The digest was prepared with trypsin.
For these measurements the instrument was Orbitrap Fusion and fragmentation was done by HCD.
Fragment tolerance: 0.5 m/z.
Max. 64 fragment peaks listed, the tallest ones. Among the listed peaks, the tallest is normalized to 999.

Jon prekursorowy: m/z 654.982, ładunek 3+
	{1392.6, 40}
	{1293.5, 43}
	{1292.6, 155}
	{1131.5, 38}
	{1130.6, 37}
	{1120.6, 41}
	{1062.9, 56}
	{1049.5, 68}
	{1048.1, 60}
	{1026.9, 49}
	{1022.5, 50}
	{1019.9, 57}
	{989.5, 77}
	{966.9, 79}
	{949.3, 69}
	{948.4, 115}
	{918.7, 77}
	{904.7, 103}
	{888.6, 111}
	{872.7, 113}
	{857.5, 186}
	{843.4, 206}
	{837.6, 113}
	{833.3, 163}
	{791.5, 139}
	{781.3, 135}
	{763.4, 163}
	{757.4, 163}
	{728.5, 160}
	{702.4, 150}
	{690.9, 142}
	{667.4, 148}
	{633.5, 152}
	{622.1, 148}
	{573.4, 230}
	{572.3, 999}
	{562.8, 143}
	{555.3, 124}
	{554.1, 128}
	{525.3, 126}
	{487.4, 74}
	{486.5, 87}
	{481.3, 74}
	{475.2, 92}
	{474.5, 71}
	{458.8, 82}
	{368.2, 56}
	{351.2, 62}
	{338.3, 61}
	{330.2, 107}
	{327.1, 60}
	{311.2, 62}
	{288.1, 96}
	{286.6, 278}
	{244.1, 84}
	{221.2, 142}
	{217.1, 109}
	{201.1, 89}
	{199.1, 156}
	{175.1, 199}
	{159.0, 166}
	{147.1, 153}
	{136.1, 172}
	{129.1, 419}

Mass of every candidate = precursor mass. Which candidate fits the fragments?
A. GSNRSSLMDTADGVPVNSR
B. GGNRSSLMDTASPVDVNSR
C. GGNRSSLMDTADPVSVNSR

A fits best.

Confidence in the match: very high, 99%
Peaks accounted for: [(175.1, "y1"), (244.1, "y2-H2O"), (475.2, "y4"), (525.3, "b10 2+"), (572.3, "y5"), (573.4, "y5 13C"), (702.4, "b7"), (728.5, "y7"), (833.3, "b8"), (843.4, "y8"), (948.4, "b9"), (949.3, "b9 13C"), (1049.5, "b10"), (1120.6, "b11"), (1130.6, "y11"), (1292.6, "b13"), (1293.5, "b13 13C")]